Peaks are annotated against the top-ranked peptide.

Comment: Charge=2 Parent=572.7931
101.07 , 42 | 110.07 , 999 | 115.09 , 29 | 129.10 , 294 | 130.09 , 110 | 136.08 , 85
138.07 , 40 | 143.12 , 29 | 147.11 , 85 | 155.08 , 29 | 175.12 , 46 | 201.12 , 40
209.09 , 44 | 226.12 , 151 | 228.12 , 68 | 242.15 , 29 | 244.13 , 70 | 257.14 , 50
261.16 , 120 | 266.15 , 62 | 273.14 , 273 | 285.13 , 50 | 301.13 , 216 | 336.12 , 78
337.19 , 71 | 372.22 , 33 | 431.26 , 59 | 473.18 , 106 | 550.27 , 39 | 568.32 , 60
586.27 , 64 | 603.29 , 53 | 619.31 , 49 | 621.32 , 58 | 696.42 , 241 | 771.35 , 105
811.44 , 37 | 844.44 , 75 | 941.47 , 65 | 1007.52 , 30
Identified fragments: imm Q at 101.07 | imm H at 110.07 | y1-H2O at 129.10 | y1-NH3 at 130.09 | imm Y at 136.08 | y1 at 147.11 | int(LQ) at 242.15 | y2-NH3 at 244.13 | y2 at 261.16 | a2 at 273.14 | b2 at 301.13 | int(YGD) at 336.12 | y4 at 431.26 | b4 at 473.18 | b5 at 586.27 | b7 at 771.35 | y8 at 844.44 | y9 at 1007.52
Best match: HYGDLQGLNK
Assignment confidence: almost certain, 99%
Next best: none found
PTMs: none
Precursor mass error: +3.8 ppm
Bond coverage: 8 of 9
Source protein: 2,3-bisphosphoglycerate-dependent phosphoglycerate mutase (gpmA, A0AA87NRU3)
Location: 88-97
Residues the ladder does not order: G3-D4

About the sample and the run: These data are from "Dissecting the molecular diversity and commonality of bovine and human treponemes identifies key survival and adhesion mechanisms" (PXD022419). Experimental condition: material: cell pellet. The digestion used trypsin. Spectra from Q Exactive.